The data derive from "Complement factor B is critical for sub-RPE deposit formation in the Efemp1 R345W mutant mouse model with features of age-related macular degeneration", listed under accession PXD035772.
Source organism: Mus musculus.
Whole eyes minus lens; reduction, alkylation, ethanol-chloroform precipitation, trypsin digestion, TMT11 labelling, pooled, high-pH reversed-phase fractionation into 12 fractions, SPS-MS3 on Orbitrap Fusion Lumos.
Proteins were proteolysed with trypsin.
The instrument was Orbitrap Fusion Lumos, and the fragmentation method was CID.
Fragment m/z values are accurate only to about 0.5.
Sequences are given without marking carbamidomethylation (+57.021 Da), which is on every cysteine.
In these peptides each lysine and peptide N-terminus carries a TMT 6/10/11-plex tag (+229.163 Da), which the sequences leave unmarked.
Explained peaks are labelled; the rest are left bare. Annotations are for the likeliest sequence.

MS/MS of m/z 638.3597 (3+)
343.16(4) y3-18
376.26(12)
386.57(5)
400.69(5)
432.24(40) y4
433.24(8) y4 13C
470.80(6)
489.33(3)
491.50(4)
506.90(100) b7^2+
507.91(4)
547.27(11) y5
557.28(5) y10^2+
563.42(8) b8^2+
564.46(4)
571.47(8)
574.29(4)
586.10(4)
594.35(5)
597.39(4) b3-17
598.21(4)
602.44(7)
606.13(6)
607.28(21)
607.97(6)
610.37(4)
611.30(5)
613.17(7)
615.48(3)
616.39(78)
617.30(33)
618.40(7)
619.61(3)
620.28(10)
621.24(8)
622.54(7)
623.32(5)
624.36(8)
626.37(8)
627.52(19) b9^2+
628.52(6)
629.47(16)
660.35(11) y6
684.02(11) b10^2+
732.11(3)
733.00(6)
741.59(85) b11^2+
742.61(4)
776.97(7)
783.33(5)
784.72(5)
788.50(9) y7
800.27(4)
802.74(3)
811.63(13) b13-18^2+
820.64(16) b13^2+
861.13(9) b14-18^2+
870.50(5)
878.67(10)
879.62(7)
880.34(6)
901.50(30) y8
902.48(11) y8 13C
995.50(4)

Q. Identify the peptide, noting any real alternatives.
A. DRIVSPDLQLDASVR [very strong, 99%]

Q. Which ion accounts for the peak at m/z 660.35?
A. You are looking at y6 at m/z 660.35, which corresponds to the last 6 residues (LDASVR), charge 1+.

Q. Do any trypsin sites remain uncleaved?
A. 1; cleavage was missed after R2.

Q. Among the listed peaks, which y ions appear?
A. y4, y5, y6, y7, y8 and y10.

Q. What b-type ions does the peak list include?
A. b7, b8, b9, b10, b11 and b13.